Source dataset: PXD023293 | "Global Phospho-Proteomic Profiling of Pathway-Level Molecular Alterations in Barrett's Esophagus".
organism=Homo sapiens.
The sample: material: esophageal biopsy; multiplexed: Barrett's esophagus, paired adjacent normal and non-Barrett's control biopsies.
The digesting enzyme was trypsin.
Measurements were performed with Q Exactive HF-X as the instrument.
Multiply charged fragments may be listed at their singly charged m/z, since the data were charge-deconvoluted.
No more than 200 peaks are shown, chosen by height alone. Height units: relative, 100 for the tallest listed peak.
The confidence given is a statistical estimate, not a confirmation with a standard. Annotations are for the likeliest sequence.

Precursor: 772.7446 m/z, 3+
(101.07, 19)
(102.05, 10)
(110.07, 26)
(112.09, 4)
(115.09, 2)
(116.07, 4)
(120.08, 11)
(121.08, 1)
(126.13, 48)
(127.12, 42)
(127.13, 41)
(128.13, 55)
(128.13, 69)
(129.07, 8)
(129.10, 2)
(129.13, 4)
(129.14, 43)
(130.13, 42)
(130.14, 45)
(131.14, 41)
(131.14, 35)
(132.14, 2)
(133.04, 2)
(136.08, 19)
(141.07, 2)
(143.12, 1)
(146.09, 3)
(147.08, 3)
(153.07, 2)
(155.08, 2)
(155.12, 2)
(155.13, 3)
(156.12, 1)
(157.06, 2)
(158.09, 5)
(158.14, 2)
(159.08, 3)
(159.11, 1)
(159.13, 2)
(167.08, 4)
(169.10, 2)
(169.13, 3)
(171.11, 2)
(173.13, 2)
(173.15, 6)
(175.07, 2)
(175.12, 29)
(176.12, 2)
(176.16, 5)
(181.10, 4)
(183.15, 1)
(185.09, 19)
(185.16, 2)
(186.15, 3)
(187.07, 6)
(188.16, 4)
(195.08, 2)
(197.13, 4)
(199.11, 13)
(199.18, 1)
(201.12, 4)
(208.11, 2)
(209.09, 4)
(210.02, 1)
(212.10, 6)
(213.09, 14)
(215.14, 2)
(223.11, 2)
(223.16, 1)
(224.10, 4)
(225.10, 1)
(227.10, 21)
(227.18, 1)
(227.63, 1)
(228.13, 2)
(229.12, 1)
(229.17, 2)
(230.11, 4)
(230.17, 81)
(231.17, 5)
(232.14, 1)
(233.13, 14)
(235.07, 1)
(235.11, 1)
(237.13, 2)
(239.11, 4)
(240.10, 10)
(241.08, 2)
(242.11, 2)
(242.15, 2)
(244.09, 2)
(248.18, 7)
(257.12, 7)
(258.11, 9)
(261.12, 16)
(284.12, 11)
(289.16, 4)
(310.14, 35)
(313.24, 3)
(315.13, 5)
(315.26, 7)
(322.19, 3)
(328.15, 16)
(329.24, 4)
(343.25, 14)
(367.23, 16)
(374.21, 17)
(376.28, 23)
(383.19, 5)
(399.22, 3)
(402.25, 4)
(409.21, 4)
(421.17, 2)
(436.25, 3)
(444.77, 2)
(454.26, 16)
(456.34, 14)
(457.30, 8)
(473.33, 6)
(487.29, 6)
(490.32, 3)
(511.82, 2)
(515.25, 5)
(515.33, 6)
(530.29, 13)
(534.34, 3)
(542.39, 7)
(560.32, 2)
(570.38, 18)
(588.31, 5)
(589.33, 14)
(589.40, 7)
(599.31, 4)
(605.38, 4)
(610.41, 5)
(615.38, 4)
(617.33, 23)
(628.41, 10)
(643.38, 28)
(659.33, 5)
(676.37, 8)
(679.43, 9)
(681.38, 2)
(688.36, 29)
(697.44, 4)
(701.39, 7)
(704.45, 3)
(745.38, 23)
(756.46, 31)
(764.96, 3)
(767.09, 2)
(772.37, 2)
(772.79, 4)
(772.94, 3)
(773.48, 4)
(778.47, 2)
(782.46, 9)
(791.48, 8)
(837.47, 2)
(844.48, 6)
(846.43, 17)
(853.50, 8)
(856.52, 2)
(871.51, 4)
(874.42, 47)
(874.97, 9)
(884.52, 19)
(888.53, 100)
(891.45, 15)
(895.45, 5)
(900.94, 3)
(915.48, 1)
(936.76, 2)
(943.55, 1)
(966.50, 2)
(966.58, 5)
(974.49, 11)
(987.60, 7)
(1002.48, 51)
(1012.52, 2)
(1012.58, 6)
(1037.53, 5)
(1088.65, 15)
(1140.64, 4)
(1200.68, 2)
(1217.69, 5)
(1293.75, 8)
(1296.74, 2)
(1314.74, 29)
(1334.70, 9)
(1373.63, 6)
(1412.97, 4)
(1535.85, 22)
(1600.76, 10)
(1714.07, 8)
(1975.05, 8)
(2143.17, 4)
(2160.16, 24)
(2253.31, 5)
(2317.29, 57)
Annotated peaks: 175.12 [y1 +R]; 289.16 [y2 +N]; 402.25 [y3 +L]; 515.33 [y4 +L]; 628.41 [y5 +L]; 791.48 [y6 +Y]; 888.53 [y7 +P]; 444.77 [y7^2]; 987.60 [y8 +V]; 1088.65 [y9 +T]; 1217.69 [y10 +E]; 1314.74 [y11 +P]; 367.23 [b1 +(tmt)-H]; 454.26 [b2 +S]; 227.63 [b2^2]; 617.33 [b3 +Y]; 688.36 [b4 +A]; 745.38 [b5 +G]; 874.42 [b6 +E]; 1002.48 [b7 +Q]; 158.09 [y1-NH3]; 871.51 [y7-NH3]; 1296.74 [y11-H2O]; 966.50 [y17-H2O^2]; 436.25 [b2-H2O]; 599.31 [b3-H2O]; 589.33 [a3]; 846.43 [a6]; 974.49 [a7]; 240.10 [internal-AGE-H2O]; 258.11 [internal-AGE]; 310.14 [internal-PET-H2O]; 315.13 [internal-GEQ]; 328.15 [internal-PET]; 374.21 [internal-PYL]; 421.17 [internal-YAGE]; 487.29 [internal-PYLL]; 101.07 [imm(Q)]; 102.05 [imm(E)]; 110.07 [imm(H)]; 112.09 [imm(R-NH3)]; 136.08 [imm(Y)]; 230.17 [whole tag]; 126.13 [reporter]; 127.12 [reporter]; 127.13 [reporter]; 128.13 [reporter]; 128.13 [reporter]; 129.13 [reporter]; 129.14 [reporter]; 130.13 [reporter]; 130.14 [reporter]; 131.14 [reporter]; 131.14 [reporter]; 132.14 [reporter M+1]; 176.12 [y1 M+1]; 231.17 [whole tag M+1]
Likeliest peptide: (tmt)-HSYAGEQPETVPYLLLNR
Estimated probability: 0.99
Error: +0.3 ppm; Cleavages seen: 17 of 17; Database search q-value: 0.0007; Measured neutral mass: 2315.212 Da; Stretches of unproven order: none